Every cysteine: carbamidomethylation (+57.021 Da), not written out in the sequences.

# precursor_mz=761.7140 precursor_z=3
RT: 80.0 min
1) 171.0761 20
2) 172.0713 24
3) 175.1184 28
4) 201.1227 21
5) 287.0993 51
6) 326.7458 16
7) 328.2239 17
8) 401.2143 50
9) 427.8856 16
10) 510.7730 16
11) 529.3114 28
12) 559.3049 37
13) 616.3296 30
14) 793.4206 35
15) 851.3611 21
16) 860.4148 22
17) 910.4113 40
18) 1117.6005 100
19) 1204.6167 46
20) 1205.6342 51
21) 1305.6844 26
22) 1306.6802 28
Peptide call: GNDYSILNTTSPNLTYKPER
Match probability: 99%
Not ruled out: n/a
Modified residues: none; Chemical formula: C99H155N27O35; Matched intensity: 68%; Bonds covered: 10 of 19; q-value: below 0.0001; Protein match: Argininosuccinate synthase (argG, Q1LAP1); Residues: 367-386; Species: Cupriavidus metallidurans; Order taken from the database: G1-N2, Y4-T9, N13-L14, T15-Y16, P18-E19
Fragment matches:
1) 171.0761 20 = unassigned
2) 172.0713 24 = b2+
3) 175.1184 28 = y1+
4) 201.1227 21 = int SI
5) 287.0993 51 = b3+
6) 326.7458 16 = unassigned
7) 328.2239 17 = unassigned
8) 401.2143 50 = y3+
9) 427.8856 16 = unassigned
10) 510.7730 16 = y8++
11) 529.3114 28 = y4+
12) 559.3049 37 = y9++
13) 616.3296 30 = unassigned
14) 793.4206 35 = y6+
15) 851.3611 21 = unassigned
16) 860.4148 22 = unassigned
17) 910.4113 40 = unassigned
18) 1117.6005 100 = y9+
19) 1204.6167 46 = y10+
20) 1205.6342 51 = unassigned
21) 1305.6844 26 = y11+
22) 1306.6802 28 = y11+ 13C

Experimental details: The sample originates from Cupriavidus metallidurans CH34. Conditions of this sample: medium: Tris-buffered mineral salt medium with sodium gluconate. The proteins had been digested by trypsin. The fragmentation method was HCD, and the measurements were made on Orbitrap Exploris 480.